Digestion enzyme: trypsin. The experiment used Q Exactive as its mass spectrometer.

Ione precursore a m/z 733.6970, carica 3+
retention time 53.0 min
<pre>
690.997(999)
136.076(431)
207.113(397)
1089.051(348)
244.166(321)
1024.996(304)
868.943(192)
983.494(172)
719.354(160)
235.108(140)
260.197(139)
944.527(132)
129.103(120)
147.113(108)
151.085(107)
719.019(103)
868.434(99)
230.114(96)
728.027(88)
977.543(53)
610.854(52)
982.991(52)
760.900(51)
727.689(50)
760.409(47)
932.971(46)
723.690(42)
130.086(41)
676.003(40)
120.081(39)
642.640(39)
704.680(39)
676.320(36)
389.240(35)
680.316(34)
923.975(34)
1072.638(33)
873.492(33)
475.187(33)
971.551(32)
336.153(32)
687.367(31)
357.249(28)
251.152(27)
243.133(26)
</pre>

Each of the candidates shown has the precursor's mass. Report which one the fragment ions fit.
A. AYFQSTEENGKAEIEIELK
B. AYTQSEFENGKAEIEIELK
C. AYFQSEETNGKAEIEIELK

Answer B: AYTQSEFENGKAEIEIELK.

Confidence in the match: strong, 90%
Assignments:
* 147.113 = y1+
* 260.197 = y2+
* 389.240 = y3+
* 873.492 = y7+
* 944.527 = y8+
* 1072.638 = y9+
* 760.409 = y13++
* 868.434 = y15++
* 982.991 = y17++
* 235.108 = b2+
* 336.153 = b3+
* 129.103 = y1-H2O+
* 130.086 = y1-NH3+
* 923.975 = y16-NH3++
* 207.113 = a2+
* 727.689 = precursor-H2O+++
* 728.027 = precursor-NH3+++
* 120.081 = imm F
* 136.076 = imm Y
* 868.943 = y15++ iso1